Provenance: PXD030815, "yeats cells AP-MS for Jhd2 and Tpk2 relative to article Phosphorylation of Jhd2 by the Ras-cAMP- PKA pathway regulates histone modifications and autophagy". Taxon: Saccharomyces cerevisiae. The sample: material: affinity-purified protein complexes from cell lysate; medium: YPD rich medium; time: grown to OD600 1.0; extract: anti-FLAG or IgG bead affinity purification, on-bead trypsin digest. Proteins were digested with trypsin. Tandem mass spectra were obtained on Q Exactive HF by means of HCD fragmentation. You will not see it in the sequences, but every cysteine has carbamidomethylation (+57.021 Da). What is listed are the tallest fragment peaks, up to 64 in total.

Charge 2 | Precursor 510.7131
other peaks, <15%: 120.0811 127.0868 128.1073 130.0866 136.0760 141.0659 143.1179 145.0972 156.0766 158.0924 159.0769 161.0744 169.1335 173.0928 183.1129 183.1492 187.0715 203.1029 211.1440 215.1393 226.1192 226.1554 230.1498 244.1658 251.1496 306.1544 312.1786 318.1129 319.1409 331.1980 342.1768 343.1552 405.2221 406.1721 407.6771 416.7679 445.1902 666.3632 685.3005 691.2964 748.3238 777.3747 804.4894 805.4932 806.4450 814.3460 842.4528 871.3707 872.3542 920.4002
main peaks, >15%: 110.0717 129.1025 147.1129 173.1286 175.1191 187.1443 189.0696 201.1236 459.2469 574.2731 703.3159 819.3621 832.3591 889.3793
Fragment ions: y1 +R = 175.1191, y2 +H = 312.1786, y3 +F = 459.2469, y4 +D = 574.2731, y5 +E = 703.3159, y6 +E = 832.3591, y7 +G = 889.3793, y7++ = 445.1902, b2 +MG = 189.0696, b3 +E = 318.1129, y1-NH3 = 158.0924, y5-H2O = 685.3005, y5-H2O++ = 343.1552, y6-H2O = 814.3460, y6-H2O++ = 407.6771, y7-H2O = 871.3707, y7-NH3 = 872.3542, a2 = 161.0744, int. GE-CO = 159.0769, int. GE = 187.0715, Imm-H = 110.0717, Imm-F = 120.0811
Suggested sequence: MGEEDFHR (confident, 99%)
Precursor error: -1.4 ppm; Bond coverage: 7 of 7; Species: Saccharomyces cerevisiae; Observed mass: 1019.412 Da; Peptide ends: one end was not made by the enzyme